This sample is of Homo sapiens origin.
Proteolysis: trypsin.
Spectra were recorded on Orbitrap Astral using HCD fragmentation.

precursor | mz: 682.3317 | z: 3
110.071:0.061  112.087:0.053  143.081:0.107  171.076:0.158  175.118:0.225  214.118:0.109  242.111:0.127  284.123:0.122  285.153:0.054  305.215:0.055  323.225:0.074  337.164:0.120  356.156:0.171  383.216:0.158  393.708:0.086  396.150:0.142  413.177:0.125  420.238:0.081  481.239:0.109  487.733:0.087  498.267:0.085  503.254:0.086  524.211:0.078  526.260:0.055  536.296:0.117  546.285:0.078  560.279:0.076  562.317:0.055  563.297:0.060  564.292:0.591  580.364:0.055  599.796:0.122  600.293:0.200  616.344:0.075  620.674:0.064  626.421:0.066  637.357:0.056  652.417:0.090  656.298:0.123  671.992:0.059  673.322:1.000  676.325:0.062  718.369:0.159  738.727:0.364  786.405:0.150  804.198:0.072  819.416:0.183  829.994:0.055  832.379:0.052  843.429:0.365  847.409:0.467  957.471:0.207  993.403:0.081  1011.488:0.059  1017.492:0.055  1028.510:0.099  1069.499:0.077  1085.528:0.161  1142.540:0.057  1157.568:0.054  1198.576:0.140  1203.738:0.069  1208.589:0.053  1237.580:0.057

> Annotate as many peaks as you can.
112.087 R-NH3 immonium | 143.081 internal-AA | 171.076 internal-P(ox)G | 175.118 y1 | 242.111 internal-GSP | 284.123 internal-PGE | 285.153 internal-NGL | 305.215 cleaved tag | 337.164 y7^2 | 356.156 internal-P(ox)GAN | 393.708 y8^2 | 413.177 internal-P(ox)GANG | 420.238 b1 | 503.254 y5 | 526.260 internal-P(ox)GANGL | 536.296 a3 | 546.285 b3-H2O | 560.279 y6 | 564.292 b3 | 599.796 y13^2 | 656.298 y7-NH3 | 673.322 y7 | 676.325 parent-H2O^3 | 718.369 b5 | 786.405 y8 | 819.416 a6 | 843.429 y9 | 847.409 b6 | 957.471 y10 | 1011.488 y11-NH3 | 1028.510 y11 | 1085.528 y12 | 1198.576 y13

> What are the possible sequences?
(tmtpro)-DGSPGEP(ox)GANGLP(ox)GAAGER
Assignment confidence: good, 90%